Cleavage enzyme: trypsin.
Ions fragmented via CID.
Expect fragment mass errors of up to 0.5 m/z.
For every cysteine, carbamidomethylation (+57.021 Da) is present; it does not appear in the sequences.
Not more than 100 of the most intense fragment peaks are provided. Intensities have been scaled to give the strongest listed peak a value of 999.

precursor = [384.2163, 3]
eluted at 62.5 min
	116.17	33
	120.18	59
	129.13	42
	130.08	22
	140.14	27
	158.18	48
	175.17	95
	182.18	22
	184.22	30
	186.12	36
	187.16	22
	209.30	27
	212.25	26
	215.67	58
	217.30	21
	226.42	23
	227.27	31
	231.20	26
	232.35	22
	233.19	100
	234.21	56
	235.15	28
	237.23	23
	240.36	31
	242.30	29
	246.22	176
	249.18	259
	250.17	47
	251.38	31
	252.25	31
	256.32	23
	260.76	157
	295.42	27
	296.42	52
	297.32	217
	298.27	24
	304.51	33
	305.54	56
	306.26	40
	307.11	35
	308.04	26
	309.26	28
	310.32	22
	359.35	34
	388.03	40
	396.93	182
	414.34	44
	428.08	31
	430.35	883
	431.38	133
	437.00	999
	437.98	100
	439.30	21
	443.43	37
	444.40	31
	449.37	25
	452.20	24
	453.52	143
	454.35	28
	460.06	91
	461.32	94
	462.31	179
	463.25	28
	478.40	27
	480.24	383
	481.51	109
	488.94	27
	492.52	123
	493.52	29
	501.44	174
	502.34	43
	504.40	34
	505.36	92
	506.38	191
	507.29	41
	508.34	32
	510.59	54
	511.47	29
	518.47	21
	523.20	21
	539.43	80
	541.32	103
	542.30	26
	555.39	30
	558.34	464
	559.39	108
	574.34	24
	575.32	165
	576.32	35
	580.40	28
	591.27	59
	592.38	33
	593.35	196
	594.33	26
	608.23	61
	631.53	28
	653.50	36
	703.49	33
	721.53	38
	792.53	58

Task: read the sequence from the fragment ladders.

With m/z 384.2163 and charge 3+, the precursor has a neutral mass of 1149.627 Da.

y-ion series, C-terminus onward, starting at 19.018 (water plus a proton):
y1 175.17: +156.15 = R
y2 246.22: +71.05 = A
y3 359.35: +113.13 = L/I
y4 430.35: +71.00 = A
y5 558.34: +127.99 = K/Q
Step from the last y ion to MH+: 592.29 = a stretch that the mass alone does not identify

Stepping through the b ions from the N-terminus, beginning from a proton (1.007):
b 480.24: +479.23 = a stretch that the mass alone does not identify
b 593.35: +113.11 = L/I
b 792.53: +199.18 = a gap that could be A + K/Q
The last b ion falls 340.09 short of MH+ minus water, which corresponds to a stretch that the mass alone does not identify

Putting the steps together: [gap 479.23]L(K/Q)ALAR. This is not a full sequence. L = Leu or Ile.

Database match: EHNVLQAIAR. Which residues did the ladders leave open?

- EHNV: calculated 479.213, observed 479.23
Its calculated mass is 1149.625 Da, and the precursor gives 1149.627.

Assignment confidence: near certain, 99%
Assignments:
y1: 175.17
y2: 246.22
b2-H2O: 249.18
b5(2+): 297.32
y3: 359.35
b7(2+): 396.93
y4: 430.35
y4 M+1: 431.38
b8(2+): 453.52
b4-H2O: 462.31
b4: 480.24
y5-NH3: 541.32
y5-NH3 M+1: 542.30
y5: 558.34
y5 M+1: 559.39
b5-H2O: 575.32
b5: 593.35
b5 M+1: 594.33
b7: 792.53